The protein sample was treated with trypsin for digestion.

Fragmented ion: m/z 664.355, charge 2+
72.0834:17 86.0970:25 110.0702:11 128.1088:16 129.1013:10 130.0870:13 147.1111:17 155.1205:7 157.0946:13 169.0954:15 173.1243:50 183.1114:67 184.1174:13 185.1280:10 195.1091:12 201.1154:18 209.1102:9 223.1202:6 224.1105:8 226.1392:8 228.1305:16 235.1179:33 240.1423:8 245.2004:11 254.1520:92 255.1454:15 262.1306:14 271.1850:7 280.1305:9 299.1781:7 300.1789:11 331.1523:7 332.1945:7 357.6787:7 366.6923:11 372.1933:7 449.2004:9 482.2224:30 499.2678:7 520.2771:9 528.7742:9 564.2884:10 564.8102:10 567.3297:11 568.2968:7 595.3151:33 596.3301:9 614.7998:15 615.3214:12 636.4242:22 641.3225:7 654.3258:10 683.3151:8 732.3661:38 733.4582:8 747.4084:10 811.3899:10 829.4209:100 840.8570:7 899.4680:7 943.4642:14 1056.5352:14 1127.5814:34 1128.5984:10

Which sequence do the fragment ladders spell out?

At charge 2+, a precursor m/z of 664.355 gives a neutral mass of 1326.695 Da.

y series, read from the C-terminus, starting from water plus a proton (19.018):
y1 147.1111: +128.0933 = K
y2 262.1306: +115.0195 = D
y4 482.2224: +220.0918 = a gap (could be G + Y, in either order)
y5 595.3151: +113.0927 = L/I
y6 732.3661: +137.0510 = H
y7 829.4209: +97.0548 = P
y8 943.4642: +114.0433 = N
y9 1056.5352: +113.0710 = L/I
y10 1127.5814: +71.0462 = A
How far from the last y ion to MH+? 200.12 = a gap (could be L/I + S, or T + V, in either order)

b series | from N-terminus | start H+ (1.007):
b2 201.1154: +200.1081 = a gap (could be L/I + S, or T + V, in either order)
b(n) 499.2678: +298.1524 = a stretch that the mass alone does not identify
b(n) 596.3301: +97.0623 = P

Sequence with mass gaps: [200.1081]ALNPHL[220.0918]DK. Leu and Ile weigh the same, so both are written L.

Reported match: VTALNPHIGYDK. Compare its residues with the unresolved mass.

200.1081 = VT (calculated 200.116)
220.0918 = GY (calculated 220.085)
Calculated mass 1326.693 Da; observed 1326.695 Da.

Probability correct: 99%
Peak assignments:
m/z 72.0834: immonium V
m/z 86.0970: immonium L/I
m/z 110.0702: immonium H
m/z 129.1013: y1-H2O
m/z 130.0870: y1-NH3
m/z 147.1111: y1
m/z 173.1243: a2
m/z 183.1114: b2-H2O
m/z 184.1174: b2-H2O+i
m/z 185.1280: internal AL
m/z 201.1154: b2
m/z 228.1305: internal LN
m/z 235.1179: internal PH
m/z 254.1520: b3-H2O
m/z 262.1306: y2
m/z 357.6787: y6-H2O(2+)
m/z 366.6923: y6(2+)
m/z 449.2004: internal IGYD
m/z 482.2224: y4
m/z 499.2678: b5
m/z 520.2771: y9-NH3(2+)
m/z 528.7742: y9(2+)
m/z 564.2884: y10(2+)
m/z 595.3151: y5
m/z 596.3301: b6
m/z 614.7998: y11(2+)
m/z 683.3151: internal PHIGYD
m/z 732.3661: y6
m/z 811.3899: y7-H2O
m/z 829.4209: y7
m/z 943.4642: y8
m/z 1056.5352: y9
m/z 1127.5814: y10
m/z 1128.5984: y10+i